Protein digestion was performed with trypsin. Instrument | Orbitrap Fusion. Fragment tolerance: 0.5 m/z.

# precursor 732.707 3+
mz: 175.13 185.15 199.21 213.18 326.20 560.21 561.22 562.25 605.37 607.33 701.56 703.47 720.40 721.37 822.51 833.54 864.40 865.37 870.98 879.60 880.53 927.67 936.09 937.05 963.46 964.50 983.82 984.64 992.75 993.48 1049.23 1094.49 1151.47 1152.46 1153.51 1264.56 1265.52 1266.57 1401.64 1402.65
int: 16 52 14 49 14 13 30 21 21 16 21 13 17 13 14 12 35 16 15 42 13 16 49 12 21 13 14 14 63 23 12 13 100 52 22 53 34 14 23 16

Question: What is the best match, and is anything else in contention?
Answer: VLLLNNQHLGMVMQWEDR (99%)

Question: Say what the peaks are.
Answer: 175.13 y_1, 185.15 a_2, 213.18 b_2, 326.20 b_3, 605.37 y_4, 701.56 y_11²⁺, 822.51 y_13²⁺, 864.40 y_6, 865.37 y_6 iso1, 879.60 y_14²⁺, 936.09 y_15²⁺, 963.46 y_7, 964.50 y_7 iso1, 992.75 y_16²⁺, 1049.23 y_17²⁺, 1094.49 y_8, 1151.47 y_9, 1152.46 y_9 iso1, 1264.56 y_10, 1265.52 y_10 iso1, 1401.64 y_11, 1402.65 y_11 iso1